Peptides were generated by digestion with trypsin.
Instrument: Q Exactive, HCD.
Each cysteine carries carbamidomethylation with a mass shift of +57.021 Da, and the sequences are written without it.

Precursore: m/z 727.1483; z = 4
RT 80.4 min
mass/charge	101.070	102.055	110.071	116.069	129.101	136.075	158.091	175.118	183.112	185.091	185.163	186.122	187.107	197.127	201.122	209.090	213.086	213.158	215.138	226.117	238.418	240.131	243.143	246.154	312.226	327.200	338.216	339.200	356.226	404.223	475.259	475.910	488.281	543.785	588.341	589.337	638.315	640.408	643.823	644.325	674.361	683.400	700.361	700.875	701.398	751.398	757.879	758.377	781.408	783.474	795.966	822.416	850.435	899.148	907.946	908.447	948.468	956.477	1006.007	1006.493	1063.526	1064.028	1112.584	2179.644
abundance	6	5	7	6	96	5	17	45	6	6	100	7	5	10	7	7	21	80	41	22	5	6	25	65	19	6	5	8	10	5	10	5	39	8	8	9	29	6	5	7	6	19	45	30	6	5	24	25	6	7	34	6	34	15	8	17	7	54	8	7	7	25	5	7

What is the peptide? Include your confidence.
1. IVVLNKIDVPDGKDLAEMVRPDLEAR (prob. 99%)

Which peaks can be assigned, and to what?
175.118 (y1), 246.154 (y2), 488.281 (y4), 700.361 (y6), 543.785 (y9++), 643.823 (y11++), 757.879 (y13++), 850.435 (y15++), 907.946 (y16++), 956.477 (y17++), 1006.007 (y18++), 1063.526 (y19++), 213.158 (b2), 312.226 (b3), 158.091 (y1-NH3), 185.163 (a2), 185.091 (internal PD-CO), 186.122 (internal GK), 197.127 (internal VP), 213.086 (internal PD), 243.143 (internal NK), 327.200 (internal VLN), 356.226 (internal LNK), 102.055 (Imm-E), 644.325 (y11++ 13C), 758.377 (y13++ 13C), 908.447 (y16++ 13C)